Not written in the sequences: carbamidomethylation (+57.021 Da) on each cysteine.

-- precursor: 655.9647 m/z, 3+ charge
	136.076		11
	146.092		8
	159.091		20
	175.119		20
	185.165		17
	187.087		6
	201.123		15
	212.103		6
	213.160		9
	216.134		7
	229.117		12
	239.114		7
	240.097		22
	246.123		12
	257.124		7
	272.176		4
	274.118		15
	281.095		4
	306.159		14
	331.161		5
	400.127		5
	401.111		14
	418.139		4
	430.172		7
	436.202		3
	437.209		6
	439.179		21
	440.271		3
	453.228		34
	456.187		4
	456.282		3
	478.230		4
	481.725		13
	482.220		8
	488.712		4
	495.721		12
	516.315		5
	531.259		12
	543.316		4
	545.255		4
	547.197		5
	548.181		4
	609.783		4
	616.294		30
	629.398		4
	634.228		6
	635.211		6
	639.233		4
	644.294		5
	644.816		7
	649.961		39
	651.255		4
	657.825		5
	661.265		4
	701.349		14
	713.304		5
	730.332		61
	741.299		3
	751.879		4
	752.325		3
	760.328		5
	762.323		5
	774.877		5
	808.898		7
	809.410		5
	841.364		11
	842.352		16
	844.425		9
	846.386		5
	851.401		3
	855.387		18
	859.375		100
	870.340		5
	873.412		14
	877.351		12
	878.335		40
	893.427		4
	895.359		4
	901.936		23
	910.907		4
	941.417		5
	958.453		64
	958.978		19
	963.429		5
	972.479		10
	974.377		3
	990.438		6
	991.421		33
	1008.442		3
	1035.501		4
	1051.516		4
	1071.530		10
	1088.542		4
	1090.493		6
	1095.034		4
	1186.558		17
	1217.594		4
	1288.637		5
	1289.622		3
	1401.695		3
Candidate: QQ(deam)CFSKDIVENYFMR, fairly confident
Modifications: deamidation on Q2; Elemental formula: C86H128N22O27S2; Precursor error: -1.9 ppm; Share of listed intensity explained: 69%; Cleavages seen: 12 of 14; Residues whose order the peaks leave open: Q1-C3
Peaks accounted for: immonium Y = 136.076; y1 = 175.119; int. IV-CO = 185.165; int. DI-CO = 201.123; int. IV = 213.160; int. SK = 216.134; int. DI = 229.117; b2-H2O = 240.097; y2 = 306.159; int. SKD = 331.161; b3-H2O = 400.127; b3-NH3 = 401.111; b3 = 418.139; y3-NH3 = 436.202; b7-H2O 2+ = 439.179; y3 = 453.228; int. KDIV = 456.282; int. FSKD = 478.230; b8-H2O 2+ = 495.721; b9-H2O 2+ = 545.255; b4-H2O = 547.197; b4-NH3 = 548.181; b10-H2O 2+ = 609.783; y4 = 616.294; b5-H2O = 634.228; b5-NH3 = 635.211; precursor-H2O 3+ = 649.961; y10 2+ = 657.825; y11 2+ = 701.349; y5-NH3 = 713.304; y5 = 730.332; b6-H2O = 762.323; y12 2+ = 774.877; y6-H2O = 841.364; y6-NH3 = 842.352; y13-NH3 2+ = 846.386; y6 = 859.375; b7-H2O = 877.351; b7-NH3 = 878.335; b7 = 895.359; y14-NH3 2+ = 910.907; y7-NH3 = 941.417; y7 = 958.453; b8-H2O = 990.438; b8-NH3 = 991.421; b8 = 1008.442; y8 = 1071.530; b9-NH3 = 1090.493; y9 = 1186.558; y11 = 1401.695

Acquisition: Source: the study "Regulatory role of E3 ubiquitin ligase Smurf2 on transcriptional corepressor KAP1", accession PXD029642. Sample organism: Homo sapiens. Sample details: strain: HEK293T; material: cells; genotype: FLAG-KAP1 overexpression. Protein digestion was performed with trypsin. Measured on Q Exactive (HCD).